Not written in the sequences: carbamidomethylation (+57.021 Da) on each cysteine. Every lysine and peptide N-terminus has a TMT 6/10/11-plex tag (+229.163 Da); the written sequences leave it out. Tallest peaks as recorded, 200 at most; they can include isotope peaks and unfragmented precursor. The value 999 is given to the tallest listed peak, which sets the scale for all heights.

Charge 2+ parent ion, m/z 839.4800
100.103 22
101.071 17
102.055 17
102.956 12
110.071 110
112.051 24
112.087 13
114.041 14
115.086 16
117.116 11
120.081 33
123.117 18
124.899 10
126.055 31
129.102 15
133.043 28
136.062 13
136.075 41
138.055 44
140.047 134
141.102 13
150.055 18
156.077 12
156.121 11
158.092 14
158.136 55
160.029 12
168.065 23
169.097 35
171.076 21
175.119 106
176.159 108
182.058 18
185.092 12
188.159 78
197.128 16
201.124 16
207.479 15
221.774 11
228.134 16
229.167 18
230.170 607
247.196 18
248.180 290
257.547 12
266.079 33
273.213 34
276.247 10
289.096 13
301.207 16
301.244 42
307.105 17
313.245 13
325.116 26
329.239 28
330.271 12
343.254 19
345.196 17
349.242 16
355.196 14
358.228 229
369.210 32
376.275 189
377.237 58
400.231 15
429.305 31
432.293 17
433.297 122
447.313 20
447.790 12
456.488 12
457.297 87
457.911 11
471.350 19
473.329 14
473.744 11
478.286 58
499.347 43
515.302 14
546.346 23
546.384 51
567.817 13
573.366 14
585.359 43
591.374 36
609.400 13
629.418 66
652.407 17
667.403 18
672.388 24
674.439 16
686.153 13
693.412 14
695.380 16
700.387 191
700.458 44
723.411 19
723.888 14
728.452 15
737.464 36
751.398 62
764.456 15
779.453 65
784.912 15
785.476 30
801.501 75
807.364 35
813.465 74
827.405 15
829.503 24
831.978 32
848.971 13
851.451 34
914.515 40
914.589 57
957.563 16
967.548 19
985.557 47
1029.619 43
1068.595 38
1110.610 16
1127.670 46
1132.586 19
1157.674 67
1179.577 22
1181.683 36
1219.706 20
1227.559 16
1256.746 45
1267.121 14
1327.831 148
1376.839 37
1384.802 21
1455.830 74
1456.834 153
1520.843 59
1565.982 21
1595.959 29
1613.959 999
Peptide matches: {"QVQDITAM(+15.99)IGK": "probable"}
Modified residues: oxidation on M8
Formula: C67[13C]8H130N16[15N]2O22S
Error: -4.9 ppm
Share of listed intensity explained: 34%
Taxon: Nematostella vectensis
Observed mass: 1676.945 Da
Marked peaks:
| m/z | ion |
|---|---|
| 230.170 | tag ion |
| 358.228 | b1+ |
| 700.387 | b4+ |
| 376.275 | y1+ |
| 433.297 | y2+ |
| 457.297 | b2+ |
| 801.501 | y6-CH4SO+ |
| 813.465 | b5+ |
| 1157.674 | y9-CH4SO+ |
| 629.418 | y4-CH4SO+ |
| 914.589 | y7-CH4SO+ |
| 546.384 | y3+ |
| 985.557 | b7+ |
| 1256.746 | y10-CH4SO+ |
| 700.458 | y5-CH4SO+ |
| 1029.619 | y8-CH4SO+ |
| 585.359 | b3+ |
| 914.515 | b6+ |
| 1068.595 | b8-CH4SO+ |
| 429.305 | a2+ |
| 785.476 | a5+ |
| 672.388 | a4+ |
| 1132.586 | b8+ |
| 967.548 | b7-H2O+ |
| 101.071 | Imm-Q |
| 957.563 | a7+ |
| 764.456 | y5+ |
| 693.412 | y4+ |

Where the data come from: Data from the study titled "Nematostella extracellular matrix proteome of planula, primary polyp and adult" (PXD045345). Organism of origin: Nematostella vectensis. Sample conditions: material: decellularized mesoglea (extracellular matrix). Proteins were digested with trypsin. Spectra were acquired on Q Exactive.